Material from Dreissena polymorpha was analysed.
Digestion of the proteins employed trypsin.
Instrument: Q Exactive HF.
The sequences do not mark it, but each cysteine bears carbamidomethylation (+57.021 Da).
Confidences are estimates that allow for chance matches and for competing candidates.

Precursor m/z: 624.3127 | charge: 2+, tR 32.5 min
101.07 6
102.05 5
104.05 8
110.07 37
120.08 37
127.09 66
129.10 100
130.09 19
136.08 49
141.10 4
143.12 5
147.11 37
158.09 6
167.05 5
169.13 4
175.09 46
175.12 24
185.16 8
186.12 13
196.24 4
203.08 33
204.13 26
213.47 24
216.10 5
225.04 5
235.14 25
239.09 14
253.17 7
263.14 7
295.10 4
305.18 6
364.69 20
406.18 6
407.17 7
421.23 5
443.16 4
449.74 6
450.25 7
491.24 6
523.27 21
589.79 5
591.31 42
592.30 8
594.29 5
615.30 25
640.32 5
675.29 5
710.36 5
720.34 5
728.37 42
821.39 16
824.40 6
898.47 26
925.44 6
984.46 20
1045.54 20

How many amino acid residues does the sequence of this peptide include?
12 residues.

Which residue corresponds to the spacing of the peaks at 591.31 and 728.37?
A gap of 137.06 fits histidine (H), residue mass 137.06.

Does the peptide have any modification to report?
No.

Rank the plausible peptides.
AMFGLHGQTTGK
Assignment confidence: secure, 99%

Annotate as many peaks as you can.
147.11: y1+; 204.13: y2+; 305.18: y3+; 591.31: y6+; 728.37: y7+; 364.69: y7++; 421.23: y8++; 898.47: y9+; 449.74: y9++; 1045.54: y10+; 523.27: y10++; 203.08: b2+; 407.17: b4+; 129.10: y1-H2O+; 130.09: y1-NH3+; 186.12: y2-H2O+; 710.36: y7-H2O+; 925.44: b9-H2O+; 175.09: a2+; 101.07: imm. Q; 104.05: imm. M; 110.07: imm. H; 120.08: imm. F
Likely interfering peptide: VYYTQTMQGR (2+), giving 175.12: y1+; 263.14: b2+; 491.24: y4+; 720.34: y6+; 821.39: y7+; 984.46: y8+